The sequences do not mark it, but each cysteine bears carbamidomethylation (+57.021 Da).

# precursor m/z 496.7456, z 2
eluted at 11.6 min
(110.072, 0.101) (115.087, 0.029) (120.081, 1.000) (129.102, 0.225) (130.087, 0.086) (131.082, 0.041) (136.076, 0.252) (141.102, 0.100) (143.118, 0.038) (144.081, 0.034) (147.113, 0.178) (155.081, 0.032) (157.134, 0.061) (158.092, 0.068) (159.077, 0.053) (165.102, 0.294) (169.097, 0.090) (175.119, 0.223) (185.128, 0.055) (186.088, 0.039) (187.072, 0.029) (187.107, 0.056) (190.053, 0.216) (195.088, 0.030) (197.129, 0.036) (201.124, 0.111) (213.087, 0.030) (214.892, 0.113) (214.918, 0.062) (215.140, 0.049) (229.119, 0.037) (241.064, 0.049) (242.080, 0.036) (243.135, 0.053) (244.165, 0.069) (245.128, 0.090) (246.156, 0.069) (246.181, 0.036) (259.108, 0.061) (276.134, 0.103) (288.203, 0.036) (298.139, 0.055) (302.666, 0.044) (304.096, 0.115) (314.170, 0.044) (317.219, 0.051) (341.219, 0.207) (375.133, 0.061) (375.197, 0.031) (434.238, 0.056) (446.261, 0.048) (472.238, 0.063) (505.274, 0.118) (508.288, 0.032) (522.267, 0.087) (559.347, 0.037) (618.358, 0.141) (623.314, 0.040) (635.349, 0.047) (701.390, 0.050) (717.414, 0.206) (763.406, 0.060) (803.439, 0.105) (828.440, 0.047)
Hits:
1) [Acetyl]-M[Oxidation]NALAATSR: 99%
Formula: C39H69N13O15S
Monoisotopic mass: 991.4757 Da
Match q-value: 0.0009
Interpreted peaks: 175.12 y(1), 434.24 y(4), 505.27 y(5), 618.36 y(6), 803.44 y(8), 190.05 b(1), 304.10 b(2), 375.13 b(3), 158.09 y(1)-NH3
Looks chimeric with: FQSALEAVK (2+, m/z 496.78): 147.11 y(1), 246.18 y(2), 276.13 b(2), 317.22 y(3), 446.26 y(4), 559.35 y(5), 717.41 y(7)

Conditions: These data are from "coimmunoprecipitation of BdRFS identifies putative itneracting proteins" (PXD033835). This sample is of Brachypodium distachyon origin. Recorded for this sample: material: leaf; health: healthy; extract: co-immunoprecipitation eluate, in-gel trypsin digest. Protease for the digest: trypsin. These are HCD spectra acquired on Q Exactive HF.